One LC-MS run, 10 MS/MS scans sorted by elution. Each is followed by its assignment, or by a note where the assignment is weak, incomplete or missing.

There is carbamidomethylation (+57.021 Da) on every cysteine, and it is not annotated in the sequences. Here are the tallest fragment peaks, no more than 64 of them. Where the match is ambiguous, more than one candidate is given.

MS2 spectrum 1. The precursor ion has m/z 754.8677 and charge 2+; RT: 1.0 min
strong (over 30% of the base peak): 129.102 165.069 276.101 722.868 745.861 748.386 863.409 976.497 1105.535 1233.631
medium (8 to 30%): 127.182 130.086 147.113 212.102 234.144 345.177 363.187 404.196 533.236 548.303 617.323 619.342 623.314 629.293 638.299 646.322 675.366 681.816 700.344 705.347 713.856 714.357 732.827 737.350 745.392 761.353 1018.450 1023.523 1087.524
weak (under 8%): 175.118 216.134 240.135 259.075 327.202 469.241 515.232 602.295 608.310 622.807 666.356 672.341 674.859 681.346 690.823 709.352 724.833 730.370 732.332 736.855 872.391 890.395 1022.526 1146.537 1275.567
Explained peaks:
y1 +K: 147.113
y2 +S: 234.144
y3 +E: 363.187
y5 +GK: 548.303
y6 +A: 619.342
y7 +E: 748.386
y8 +D: 863.409
y9 +I: 976.497
y10 +E: 1105.535
y11 +K: 1233.631
y11^2: 617.323
y12^2 +Q: 681.346
b2 +M[Oxidation]Q: 276.101
b3 +K: 404.196
b4 +E: 533.236
b5 +I: 646.322
b6 +D: 761.353
b7 +E: 890.395
b9 +AG: 1018.450
b10 +K: 1146.537
b11^2 +E: 638.299
b12^2 +S: 681.816
y1-H2O: 129.102
y1-NH3: 130.086
y2-H2O: 216.134
y3-H2O: 345.177
y7-H2O: 730.370
y10-H2O: 1087.524
y11-H2O^2: 608.310
y12-H2O^2: 672.341
b2-CH4SO: 212.102
b2-NH3: 259.075
b4-CH4SO: 469.241
b4-H2O: 515.232
b5-NH3: 629.293
b7-H2O: 872.391
parent-CH4SO^2: 722.868
parent-H2O^2: 745.861
Match: M[Oxidation]QKEIDEAGKESK, 0.99
Elemental formula: C61H105N17O25S
Error: +1.3 ppm
Share of listed intensity explained: 75%
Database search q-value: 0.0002
Residues the ladder does not order: none

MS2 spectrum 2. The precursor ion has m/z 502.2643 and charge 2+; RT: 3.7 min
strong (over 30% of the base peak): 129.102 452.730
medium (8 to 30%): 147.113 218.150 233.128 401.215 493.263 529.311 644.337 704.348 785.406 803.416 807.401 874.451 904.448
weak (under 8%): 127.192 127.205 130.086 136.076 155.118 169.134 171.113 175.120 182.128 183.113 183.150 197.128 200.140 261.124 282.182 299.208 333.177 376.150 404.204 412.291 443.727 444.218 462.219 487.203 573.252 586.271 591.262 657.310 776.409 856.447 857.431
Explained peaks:
y1 +R: 175.120
y3 +PE: 401.215
y4 +K: 529.311
y5 +D: 644.337
y6 +Y: 807.401
y6^2: 404.204
y7 +P: 904.448
y7^2: 452.730
b2 +VP: 197.128
y7-H2O^2: 443.727
y7-NH3^2: 444.218
a2: 169.134
parent-H2O^2: 493.263
internal PY-CO: 233.128
internal PY: 261.124
internal PYD: 376.150
immonium Y: 136.076
Match: VPYDKPER, 0.99
Elemental formula: C45H70N12O14
Error: +0.6 ppm
Share of listed intensity explained: 57%
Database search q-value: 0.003
Residues the ladder does not order: P6-E7

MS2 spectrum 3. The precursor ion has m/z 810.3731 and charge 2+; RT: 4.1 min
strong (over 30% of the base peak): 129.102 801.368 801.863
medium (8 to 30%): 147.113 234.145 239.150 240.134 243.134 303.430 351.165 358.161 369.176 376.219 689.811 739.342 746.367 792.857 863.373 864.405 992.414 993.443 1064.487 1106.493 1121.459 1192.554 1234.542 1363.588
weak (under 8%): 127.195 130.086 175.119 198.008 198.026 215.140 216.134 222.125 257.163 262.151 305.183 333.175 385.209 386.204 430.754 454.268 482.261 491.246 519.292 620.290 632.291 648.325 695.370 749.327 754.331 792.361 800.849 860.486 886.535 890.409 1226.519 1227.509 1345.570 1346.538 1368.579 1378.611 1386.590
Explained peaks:
y1 +K: 147.113
y2 +S: 234.145
y3 +A: 305.183
y4 +A: 376.219
y10: 890.409
y13 +SQE: 1234.542
b4: 386.204
b8: 801.368
b15: 1386.590
y1-H2O: 129.102
y1-NH3: 130.086
y2-H2O: 216.134
y15-NH3: 1345.570
b2-H2O: 240.134
b4-NH3: 369.176
b13-H2O: 1226.519
b13-NH3: 1227.509
b15-H2O: 1368.579
parent-NH3^2: 801.863
Match: KEGASQEAGAEDAAASK, 0.70

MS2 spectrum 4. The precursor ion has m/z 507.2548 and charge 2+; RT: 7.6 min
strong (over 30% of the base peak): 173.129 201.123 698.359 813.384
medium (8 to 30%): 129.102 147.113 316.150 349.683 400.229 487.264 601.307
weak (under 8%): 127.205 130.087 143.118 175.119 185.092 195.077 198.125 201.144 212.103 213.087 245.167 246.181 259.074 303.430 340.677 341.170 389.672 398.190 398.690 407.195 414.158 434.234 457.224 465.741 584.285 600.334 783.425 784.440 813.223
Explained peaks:
y1 +R: 175.119
y4 +PGA: 400.229
y5 +S: 487.264
y6 +N: 601.307
y7 +P: 698.359
y7^2: 349.683
y8 +D: 813.384
y8^2: 407.195
b2 +SI: 201.123
b3 +D: 316.150
y6-NH3: 584.285
y7-H2O^2: 340.677
y7-NH3^2: 341.170
y8-H2O^2: 398.190
a2: 173.129
internal SP: 185.092
internal PN: 212.103
internal DP: 213.087
Match: SIDPNSPGAR, 0.95
Elemental formula: C41H68N14O16
Error: +1.3 ppm
Share of listed intensity explained: 80%
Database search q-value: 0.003
Residues the ladder does not order: S1-I2, P7-A9

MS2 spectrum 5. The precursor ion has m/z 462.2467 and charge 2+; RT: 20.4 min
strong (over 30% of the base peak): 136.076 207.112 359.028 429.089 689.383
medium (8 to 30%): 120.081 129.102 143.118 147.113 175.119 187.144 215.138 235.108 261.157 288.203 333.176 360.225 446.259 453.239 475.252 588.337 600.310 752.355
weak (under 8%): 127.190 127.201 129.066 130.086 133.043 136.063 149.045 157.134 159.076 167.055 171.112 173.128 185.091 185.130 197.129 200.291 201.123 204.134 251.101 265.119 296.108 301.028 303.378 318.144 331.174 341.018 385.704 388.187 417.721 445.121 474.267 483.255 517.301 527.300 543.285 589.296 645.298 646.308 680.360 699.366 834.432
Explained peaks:
y1 +K: 147.113
y2 +G: 204.134
y3 +G: 261.157
y4 +V: 360.225
y5 +D: 475.252
y6 +L: 588.337
y7 +T: 689.383
b2 +AY: 235.108
y1-H2O: 129.102
y1-NH3: 130.086
y8-H2O: 834.432
y8-H2O^2: 417.721
b3-H2O: 318.144
a2: 207.112
parent-H2O^2: 453.239
internal TL-CO: 187.144
internal TL-H2O: 197.129
internal TL: 215.138
internal YT: 265.119
immonium Y: 136.076
Match: AYTLDVGGK, 0.99
Elemental formula: C41H66N10O14
Error: +3.1 ppm
Share of listed intensity explained: 52%
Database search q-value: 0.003
Residues the ladder does not order: A1-Y2

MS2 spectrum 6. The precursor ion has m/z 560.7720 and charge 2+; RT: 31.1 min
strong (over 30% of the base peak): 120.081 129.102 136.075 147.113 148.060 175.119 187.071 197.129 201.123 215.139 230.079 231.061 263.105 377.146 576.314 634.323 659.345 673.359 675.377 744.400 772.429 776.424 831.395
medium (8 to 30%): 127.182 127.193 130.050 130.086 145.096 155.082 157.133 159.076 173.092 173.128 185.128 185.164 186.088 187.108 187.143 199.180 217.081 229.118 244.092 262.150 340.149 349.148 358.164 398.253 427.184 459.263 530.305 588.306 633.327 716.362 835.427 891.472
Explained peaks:
y1 +R: 175.119
y2 +S: 262.150
y5 +SVQ: 576.314
y6 +P: 673.359
y7 +A: 744.400
y8 +F: 891.472
b2 +ND: 230.079
b3 +F: 377.146
a3: 349.148
immonium F: 120.081
Match: NDFAPSVQSR, 0.90
Elemental formula: C47H73N15O17
Error: -1.3 ppm
Share of listed intensity explained: 27%
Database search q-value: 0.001
Residues the ladder does not order: N1-D2, S6-Q8

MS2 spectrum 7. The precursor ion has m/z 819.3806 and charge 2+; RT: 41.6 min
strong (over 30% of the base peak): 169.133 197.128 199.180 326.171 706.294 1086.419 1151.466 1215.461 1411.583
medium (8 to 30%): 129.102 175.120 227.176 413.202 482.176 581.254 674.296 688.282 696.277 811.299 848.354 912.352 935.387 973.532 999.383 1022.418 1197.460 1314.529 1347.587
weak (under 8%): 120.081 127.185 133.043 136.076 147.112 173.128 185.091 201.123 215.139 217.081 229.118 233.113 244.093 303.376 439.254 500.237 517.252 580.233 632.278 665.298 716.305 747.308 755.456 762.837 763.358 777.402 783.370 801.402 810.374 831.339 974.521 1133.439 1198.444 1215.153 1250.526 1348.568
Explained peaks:
y1 +R: 175.120
y4 +VCM[Oxidation]: 581.254
y5 +D: 696.277
y6 +D: 811.299
y7 +T: 912.352
y8 +S: 999.383
y9 +S: 1086.419
y10 +E: 1215.461
y11 +V: 1314.529
y12 +P: 1411.583
y12^2: 706.294
y13^2 +I: 762.837
b2 +II: 227.176
y4-CH4SO: 517.252
y5-CH4SO: 632.278
y6-CH4SO: 747.308
y7-CH4SO: 848.354
y8-CH4SO: 935.387
y9-CH4SO: 1022.418
y10-CH4SO: 1151.466
y10-H2O: 1197.460
y10-NH3: 1198.444
y11-CH4SO: 1250.526
y12-CH4SO: 1347.587
y12-CH4SO^2: 674.296
a2: 199.180
parent-H2O^2: 810.374
internal PV-CO: 169.133
internal PV: 197.128
internal VE-CO: 201.123
internal ES: 217.081
internal VE: 229.118
internal PVE: 326.171
internal PVES: 413.202
internal IPVE: 439.254
internal PVESS: 500.237
immonium C(cam): 133.043
Match: IIPVESSTDDVCM[Oxidation]R, 0.99
Elemental formula: C66H112N18O26S2
Error: +1.8 ppm
Share of listed intensity explained: 83%
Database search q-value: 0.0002
Residues the ladder does not order: V11-M13

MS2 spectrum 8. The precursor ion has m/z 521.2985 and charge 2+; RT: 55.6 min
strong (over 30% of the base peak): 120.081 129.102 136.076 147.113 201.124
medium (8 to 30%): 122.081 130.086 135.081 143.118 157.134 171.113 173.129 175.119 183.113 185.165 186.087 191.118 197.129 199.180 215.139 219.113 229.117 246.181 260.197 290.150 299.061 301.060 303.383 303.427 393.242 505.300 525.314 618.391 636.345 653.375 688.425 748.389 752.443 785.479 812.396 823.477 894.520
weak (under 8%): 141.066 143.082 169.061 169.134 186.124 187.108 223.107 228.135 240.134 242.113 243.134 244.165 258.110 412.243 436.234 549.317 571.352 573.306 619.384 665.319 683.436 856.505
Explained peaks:
y1 +K: 147.113
y4 +HIQ: 525.314
y5 +Q: 653.375
y6 +V: 752.443
y7 +A: 823.477
y7^2: 412.243
y8 +A: 894.520
b2 +FA: 219.113
b3 +A: 290.150
y1-H2O: 129.102
y1-NH3: 130.086
y5-NH3: 636.345
a2: 191.118
internal AVQH: 436.234
immonium F: 120.081
Match: FAAVQHIQK, 0.98
Elemental formula: C48H76N14O12
Error: +5.5 ppm
Share of listed intensity explained: 40%
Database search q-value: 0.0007
Residues the ladder does not order: H6-Q8

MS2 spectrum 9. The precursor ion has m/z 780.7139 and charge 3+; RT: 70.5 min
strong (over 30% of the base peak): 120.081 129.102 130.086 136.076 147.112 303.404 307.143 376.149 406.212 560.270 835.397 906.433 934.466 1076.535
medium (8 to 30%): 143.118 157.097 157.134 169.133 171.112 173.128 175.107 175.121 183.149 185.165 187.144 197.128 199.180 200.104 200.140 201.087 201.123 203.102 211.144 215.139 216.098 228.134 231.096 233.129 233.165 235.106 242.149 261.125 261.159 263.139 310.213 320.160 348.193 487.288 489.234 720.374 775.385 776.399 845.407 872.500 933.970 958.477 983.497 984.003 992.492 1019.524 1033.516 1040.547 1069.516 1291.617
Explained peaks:
y1 +K: 147.112
y2 +C: 307.143
y3 +V: 406.212
y6 +NTV: 720.374
y7 +D: 835.397
y8 +A: 906.433
y9 +L: 1019.524
y10 +G: 1076.535
y12 +SQ: 1291.617
y20^2: 1069.516
b2 +TT: 203.102
y1-H2O: 129.102
y1-NH3: 130.086
a2: 175.107
internal GLA: 242.149
internal PYD: 376.149
internal PYDI: 489.234
internal PYDIA: 560.270
immonium Y: 136.076
Match: TTPYDIASSISQGLADNTVVCK, 0.90
Elemental formula: C99H162N26O37S
Error: -5.0 ppm
Share of listed intensity explained: 40%
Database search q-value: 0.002
Residues the ladder does not order: P3-I10, S11-Q12, N17-V19

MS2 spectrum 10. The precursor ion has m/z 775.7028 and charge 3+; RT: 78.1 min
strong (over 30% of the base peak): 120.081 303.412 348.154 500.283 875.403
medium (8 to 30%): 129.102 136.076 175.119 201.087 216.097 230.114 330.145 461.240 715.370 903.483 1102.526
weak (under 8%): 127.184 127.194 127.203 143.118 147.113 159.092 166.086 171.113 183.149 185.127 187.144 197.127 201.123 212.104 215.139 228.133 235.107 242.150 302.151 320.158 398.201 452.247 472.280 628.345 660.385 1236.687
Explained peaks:
y1 +R: 175.119
y4 +PVE: 500.283
y5 +Q: 628.345
y6 +S: 715.370
y7 +C: 875.403
y9 +NL: 1102.526
b2 +[Acetyl]-AS: 201.087
b3 +F: 348.154
b4 +I: 461.240
b3-H2O: 330.145
a3: 320.158
internal LT-CO: 187.144
internal PV: 197.127
internal IS: 201.123
internal LT: 215.139
internal SQ: 216.097
internal NL: 228.133
internal SF: 235.107
internal QL: 242.150
immonium F: 120.081
Match: [Acetyl]-ASFISQLTDAM[Oxidation]NLCSQPVER, 0.90
Elemental formula: C97H157N27O35S2
Error: +3.8 ppm
Share of listed intensity explained: 62%
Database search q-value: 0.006
Residues the ladder does not order: A1-S2, S5-M11, N12-L13, P17-E19

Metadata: Digestion was done with trypsin. Frag. method: HCD.